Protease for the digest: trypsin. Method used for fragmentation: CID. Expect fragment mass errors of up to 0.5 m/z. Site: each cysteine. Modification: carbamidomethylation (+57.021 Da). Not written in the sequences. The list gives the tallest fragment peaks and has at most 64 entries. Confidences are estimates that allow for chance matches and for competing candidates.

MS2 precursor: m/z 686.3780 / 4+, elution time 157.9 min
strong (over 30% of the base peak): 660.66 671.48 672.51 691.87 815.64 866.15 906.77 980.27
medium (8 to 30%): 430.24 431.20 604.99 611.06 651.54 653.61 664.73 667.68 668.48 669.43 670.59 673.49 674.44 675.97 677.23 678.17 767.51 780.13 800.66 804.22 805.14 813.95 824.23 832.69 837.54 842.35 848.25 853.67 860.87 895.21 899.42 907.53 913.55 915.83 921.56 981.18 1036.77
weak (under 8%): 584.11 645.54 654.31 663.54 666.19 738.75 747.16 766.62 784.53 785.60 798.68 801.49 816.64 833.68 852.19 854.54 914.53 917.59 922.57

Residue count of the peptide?
Its length is 25 residues.

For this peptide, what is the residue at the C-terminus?
Lysine, symbol K.

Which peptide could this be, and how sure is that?
#1 AELLQSAAEVTAEKLQEFIPNLLSK 99%

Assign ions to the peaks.
671.48 y6
906.77 b17²⁺
866.15 y15²⁺
815.64 y14²⁺
980.27 y17²⁺ or b18²⁺
672.51 y6 M+1
842.35 b16²⁺ or y23-H2O³⁺
780.13 y13²⁺
913.55 b9 or y8-H2O
651.54 y11²⁺
1036.77 b19²⁺
915.83 y16²⁺

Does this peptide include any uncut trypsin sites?
Yes: after K14 (1 in all).

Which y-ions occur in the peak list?
y6, y11, y13, y14, y15 and y16.

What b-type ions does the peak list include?
b17 and b19.